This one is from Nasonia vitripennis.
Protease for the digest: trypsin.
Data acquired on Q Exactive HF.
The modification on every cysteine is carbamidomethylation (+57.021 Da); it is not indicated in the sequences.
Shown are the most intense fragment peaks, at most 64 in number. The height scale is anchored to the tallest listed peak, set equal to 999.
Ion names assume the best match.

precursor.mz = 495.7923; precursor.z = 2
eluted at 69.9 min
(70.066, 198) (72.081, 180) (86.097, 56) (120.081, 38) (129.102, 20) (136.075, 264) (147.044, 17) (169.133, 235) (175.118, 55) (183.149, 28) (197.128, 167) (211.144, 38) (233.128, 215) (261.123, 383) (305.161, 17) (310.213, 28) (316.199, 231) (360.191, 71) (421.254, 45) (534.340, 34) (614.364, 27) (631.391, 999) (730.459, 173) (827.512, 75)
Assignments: 175.118 [y1], 421.254 [y3], 534.340 [y4], 631.391 [y5], 316.199 [y5++], 730.459 [y6], 827.512 [y7], 261.123 [b2], 360.191 [b3], 305.161 [y2-NH3], 614.364 [y5-NH3], 233.128 [a2], 169.133 [int. PV-CO], 183.149 [int. PI-CO], 197.128 [int. PV], 211.144 [int. PI], 310.213 [int. VPI], 70.066 [imm P], 72.081 [imm V], 86.097 [imm L/I], 120.081 [imm F], 136.075 [imm Y]
Proposed peptide: YPVPIVFR (almost certain)
Chemical formula: C50H75N11O10
Calculated monoisotopic mass: 989.5698 Da
Precursor mass error: +0.2 ppm
Bonds covered: 6 of 7
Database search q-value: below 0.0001
Protein: Pyruvate dehydrogenase E1 component subunit beta (100120848, A0A7M7LM47)
Species: Nasonia vitripennis
Neutral mass: 989.570 Da
Order taken from the database: V6-F7